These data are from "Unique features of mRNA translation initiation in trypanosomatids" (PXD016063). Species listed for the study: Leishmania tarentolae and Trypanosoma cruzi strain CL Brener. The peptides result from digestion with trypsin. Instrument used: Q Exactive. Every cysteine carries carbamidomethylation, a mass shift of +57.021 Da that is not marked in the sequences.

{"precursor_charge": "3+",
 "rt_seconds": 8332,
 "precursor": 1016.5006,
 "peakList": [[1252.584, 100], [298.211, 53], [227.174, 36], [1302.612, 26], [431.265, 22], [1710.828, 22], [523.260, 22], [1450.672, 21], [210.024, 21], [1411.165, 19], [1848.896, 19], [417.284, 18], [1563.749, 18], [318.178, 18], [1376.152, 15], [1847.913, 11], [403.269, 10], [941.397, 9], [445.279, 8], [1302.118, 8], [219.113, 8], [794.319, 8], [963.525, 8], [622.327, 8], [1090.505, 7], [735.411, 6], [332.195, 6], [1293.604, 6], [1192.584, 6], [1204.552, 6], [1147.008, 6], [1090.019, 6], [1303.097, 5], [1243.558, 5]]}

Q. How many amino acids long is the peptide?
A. Residues: 27.

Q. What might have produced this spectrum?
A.
  IIAFVPNDGCLHFIEENDEVLVSGFGR - 99%

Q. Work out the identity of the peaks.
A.
| m/z | ion |
|---|---|
| 523.26 | y5 |
| 622.33 | y6 |
| 735.41 | y7 |
| 963.53 | y9 |
| 1192.58 | y11 |
| 1450.67 | y13 |
| 1563.75 | y14 |
| 1710.83 | y15 |
| 1847.91 | y16 |
| 1252.58 | y22 2+ |
| 1302.12 | y23 2+ |
| 1411.17 | y25 2+ |
| 227.17 | b2 |
| 298.21 | b3 |
| 445.28 | b4 |
| 1243.56 | y22-H2O 2+ |
| 1293.60 | y23-NH3 2+ |
| 417.28 | a4 |
| 219.11 | internal-AF |
| 318.18 | internal-AFV |
| 332.20 | internal-IAF |
| 431.27 | internal-IAFV |